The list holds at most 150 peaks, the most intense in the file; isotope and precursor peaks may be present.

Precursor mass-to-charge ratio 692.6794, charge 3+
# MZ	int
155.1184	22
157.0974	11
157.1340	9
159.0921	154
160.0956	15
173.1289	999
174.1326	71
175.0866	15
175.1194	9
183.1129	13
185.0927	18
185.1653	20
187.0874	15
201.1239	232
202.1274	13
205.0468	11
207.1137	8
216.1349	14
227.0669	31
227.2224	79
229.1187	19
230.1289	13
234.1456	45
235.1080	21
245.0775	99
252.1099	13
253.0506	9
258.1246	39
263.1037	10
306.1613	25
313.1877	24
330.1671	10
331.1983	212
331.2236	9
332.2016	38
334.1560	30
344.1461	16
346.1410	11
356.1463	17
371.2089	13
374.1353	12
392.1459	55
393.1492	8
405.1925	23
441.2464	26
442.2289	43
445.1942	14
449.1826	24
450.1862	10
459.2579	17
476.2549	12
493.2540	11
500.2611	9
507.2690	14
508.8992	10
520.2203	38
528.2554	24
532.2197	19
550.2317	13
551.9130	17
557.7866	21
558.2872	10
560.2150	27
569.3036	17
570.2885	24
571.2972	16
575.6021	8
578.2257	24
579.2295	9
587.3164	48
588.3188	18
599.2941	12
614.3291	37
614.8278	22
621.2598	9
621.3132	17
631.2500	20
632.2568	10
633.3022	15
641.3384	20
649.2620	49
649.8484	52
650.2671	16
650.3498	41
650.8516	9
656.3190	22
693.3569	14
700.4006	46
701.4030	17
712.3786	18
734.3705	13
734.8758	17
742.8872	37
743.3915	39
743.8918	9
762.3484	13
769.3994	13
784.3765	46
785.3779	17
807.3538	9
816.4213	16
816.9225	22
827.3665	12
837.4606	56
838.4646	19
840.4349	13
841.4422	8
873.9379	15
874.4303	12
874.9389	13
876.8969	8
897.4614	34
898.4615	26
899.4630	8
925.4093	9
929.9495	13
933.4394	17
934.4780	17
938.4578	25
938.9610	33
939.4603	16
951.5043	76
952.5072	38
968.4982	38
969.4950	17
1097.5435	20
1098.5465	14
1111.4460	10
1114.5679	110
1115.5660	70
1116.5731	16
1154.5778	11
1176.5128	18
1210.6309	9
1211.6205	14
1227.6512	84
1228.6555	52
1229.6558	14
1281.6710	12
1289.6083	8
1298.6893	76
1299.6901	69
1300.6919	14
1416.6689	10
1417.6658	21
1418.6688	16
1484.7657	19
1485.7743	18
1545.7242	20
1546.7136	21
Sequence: TVEDFWALYNHIQQPSK, 0.99
Mods: none
Chemical formula: C96H138N24O28
Calculated monoisotopic mass: 2075.0112 Da
Mass error: +2.5 ppm
Share of listed intensity explained: 80%
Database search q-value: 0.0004
Source protein: Eukaryotic translation initiation factor 4E family member 1c isoform X1 (eif4e1c, A0AC58H109)
Organism: Danio rerio
Measured neutral mass: 2075.016 Da
Labelled peaks: y2 (234.1456), y3 (331.1983), y4 (459.2579), y5 (587.3164), y6 (700.4006), y7 (837.4606), y8 (951.5043), y8(2+) (476.2549), y9 (1114.5679), y9(2+) (557.7866), y10 (1227.6512), y10(2+) (614.3291), y11 (1298.6893), y11(2+) (649.8484), y12 (1484.7657), y12(2+) (742.8872), y13(2+) (816.4213), y14(2+) (873.9379), y15(2+) (938.4578), b2 (201.1239), b3 (330.1671), b4 (445.1942), y2-H2O (216.1349), y3-H2O (313.1877), y3-H2O(2+) (157.0974), y4-H2O (441.2464), y4-NH3 (442.2289), y5-H2O (569.3036), y5-NH3 (570.2885), y8-NH3 (934.4780), y9-NH3 (1097.5435), y10-NH3 (1210.6309), y11-NH3 (1281.6710), y11-NH3(2+) (641.3384), y12-NH3(2+) (734.3705), y15-NH3(2+) (929.9495), b2-H2O (183.1129), a2 (173.1289), int PS (185.0927), int ED-H2O (227.0669), int VE (229.1187), int WA-CO (230.1289), int DF-CO (235.1080), int ED (245.0775), int NH (252.1099), int WA (258.1246), int DF (263.1037), int FW-CO (306.1613), int FW (334.1560), int VED (344.1461), int WAL (371.2089), int EDF-H2O (374.1353), int EDF (392.1459), int FWA (405.1925), int DFW (449.1826), int NHIQ (493.2540), int HIQQ (507.2690), int DFWA (520.2203), int LYNH (528.2554), int EDFW (578.2257), imm. W (159.0921), imm. W iso1 (160.0956), a2 iso1 (174.1326), b2 iso1 (202.1274), y3 iso1 (332.2016), int EDF iso1 (393.1492), int DFW iso1 (450.1862), y9(2+) iso1 (558.2872), y5-NH3 iso1 (571.2972), int EDFW iso1 (579.2295), y5 iso1 (588.3188), y10(2+) iso1 (614.8278), y11(2+) iso1 (650.3498), y11(2+) iso2 (650.8516), y6 iso1 (701.4030), y12-NH3(2+) iso1 (734.8758), y12(2+) iso1 (743.3915), y12(2+) iso2 (743.8918), y13(2+) iso1 (816.9225), y7 iso1 (838.4646), y15(2+) iso1 (938.9610), y15(2+) iso2 (939.4603), y8 iso1 (952.5072), y9-NH3 iso1 (1098.5465), y9 iso1 (1115.5660), y9 iso2 (1116.5731), y10 iso1 (1228.6555), y10 iso2 (1229.6558), y11 iso1 (1299.6901), y11 iso2 (1300.6919), y12 iso1 (1485.7743)

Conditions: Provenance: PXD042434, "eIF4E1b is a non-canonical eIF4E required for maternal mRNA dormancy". The sample is from Danio rerio. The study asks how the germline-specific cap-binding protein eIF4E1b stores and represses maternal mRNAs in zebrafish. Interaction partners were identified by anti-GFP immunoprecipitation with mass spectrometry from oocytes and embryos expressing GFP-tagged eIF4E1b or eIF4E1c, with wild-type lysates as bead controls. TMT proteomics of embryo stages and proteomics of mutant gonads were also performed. The proteins were cleaved with trypsin. For these spectra the fragmentation method was HCD.